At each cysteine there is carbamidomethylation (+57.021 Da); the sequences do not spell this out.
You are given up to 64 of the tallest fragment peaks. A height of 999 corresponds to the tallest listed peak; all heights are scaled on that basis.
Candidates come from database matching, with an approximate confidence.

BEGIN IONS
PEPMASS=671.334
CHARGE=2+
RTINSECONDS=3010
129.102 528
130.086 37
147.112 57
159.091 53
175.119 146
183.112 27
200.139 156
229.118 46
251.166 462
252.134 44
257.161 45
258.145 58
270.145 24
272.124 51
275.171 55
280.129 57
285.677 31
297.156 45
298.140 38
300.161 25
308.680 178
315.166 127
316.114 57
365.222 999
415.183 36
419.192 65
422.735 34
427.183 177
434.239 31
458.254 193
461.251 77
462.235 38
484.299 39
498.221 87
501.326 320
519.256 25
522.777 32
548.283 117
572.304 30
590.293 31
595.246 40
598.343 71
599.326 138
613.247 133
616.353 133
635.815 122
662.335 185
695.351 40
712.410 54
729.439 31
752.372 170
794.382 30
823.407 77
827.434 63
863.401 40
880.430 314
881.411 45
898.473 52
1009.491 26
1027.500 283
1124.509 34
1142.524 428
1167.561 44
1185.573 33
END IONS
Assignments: 129.102: y1-18, 130.086: y1-17, 147.112: y1, 159.091: Imm-W, 183.112: b2-17, 200.139: b2, 257.161: y2-18, 258.145: y2-17, 275.171: y2, 297.156: b3-18, 298.140: b3-17, 315.166: b3, 434.239: a4, 461.251: y3, 462.235: b4, 519.256: b5, 548.283: y4, 590.293: b6, 635.815: y11^2, 695.351: y5, 752.372: y6, 794.382: b8, 823.407: y7, 863.401: b9-18, 880.430: y8, 881.411: b9, 1009.491: y9-18, 1027.500: y9, 1124.509: y10-18, 1142.524: y10
Assignment: AKDFGAGFSWQK (0.99)
Calculated mass: 1340.6513 Da | Backbone bonds with an ion: 11 of 11 | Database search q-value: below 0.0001 | Source protein: NAD(P)-binding domain-containing protein (KIW84_075688, A0A9D4ZZT6) | Residues: 408-419 | Species: Pisum sativum | Precursor neutral mass: 1340.653 Da

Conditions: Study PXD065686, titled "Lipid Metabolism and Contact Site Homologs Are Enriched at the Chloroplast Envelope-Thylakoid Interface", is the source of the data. Sample: Lathyrus oleraceus. Sample conditions: material: chloroplast membrane fraction; extract: sucrose gradient membrane fraction, in-gel tryptic digest. Proteins were cut into peptides with trypsin. Acquisition was done on Orbitrap Eclipse.